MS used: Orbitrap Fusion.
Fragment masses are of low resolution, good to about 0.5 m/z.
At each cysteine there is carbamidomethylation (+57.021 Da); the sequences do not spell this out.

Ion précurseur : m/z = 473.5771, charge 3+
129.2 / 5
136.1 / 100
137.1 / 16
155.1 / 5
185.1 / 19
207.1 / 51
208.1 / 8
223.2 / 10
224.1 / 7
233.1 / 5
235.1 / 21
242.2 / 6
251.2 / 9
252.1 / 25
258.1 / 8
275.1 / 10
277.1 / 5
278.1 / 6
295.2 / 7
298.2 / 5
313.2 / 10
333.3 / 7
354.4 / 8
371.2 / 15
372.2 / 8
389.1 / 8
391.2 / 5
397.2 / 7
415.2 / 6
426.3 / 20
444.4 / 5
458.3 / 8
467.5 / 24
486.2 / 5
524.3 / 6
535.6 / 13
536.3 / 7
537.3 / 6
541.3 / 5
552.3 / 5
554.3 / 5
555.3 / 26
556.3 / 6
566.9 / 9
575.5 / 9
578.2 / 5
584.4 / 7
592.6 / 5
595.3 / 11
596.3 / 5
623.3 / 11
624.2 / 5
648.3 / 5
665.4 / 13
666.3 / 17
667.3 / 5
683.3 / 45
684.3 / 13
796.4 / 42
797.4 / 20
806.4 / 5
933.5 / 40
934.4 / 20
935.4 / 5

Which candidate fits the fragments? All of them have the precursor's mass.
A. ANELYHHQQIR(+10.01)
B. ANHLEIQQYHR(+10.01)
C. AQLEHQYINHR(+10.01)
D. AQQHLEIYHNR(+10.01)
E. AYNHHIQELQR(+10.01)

E, that is, AYNHHIQELQR(+10.01). How many b and y ions does each candidate match? 6 for A, 5 for B, 4 for C, 4 for D and 14 for E.

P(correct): 0.99
Peak identities:
y(1) 185.1
y(2) 313.2
y(3) 426.3
y(4) 555.3
y(4)++ 278.1
y(5) 683.3
y(6) 796.4
y(7) 933.5
y(7)++ 467.5
b(2) 235.1
b(4) 486.2
b(5) 623.3
y(2)-H2O 295.2
a(2) 207.1
y(5)-H2O or y(10)-H2O++ 665.4
Imm-Y 136.1
y(4) isotope 556.3
b(5) isotope 624.2
y(5) isotope 684.3
y(6) isotope 797.4
y(7) isotope 934.4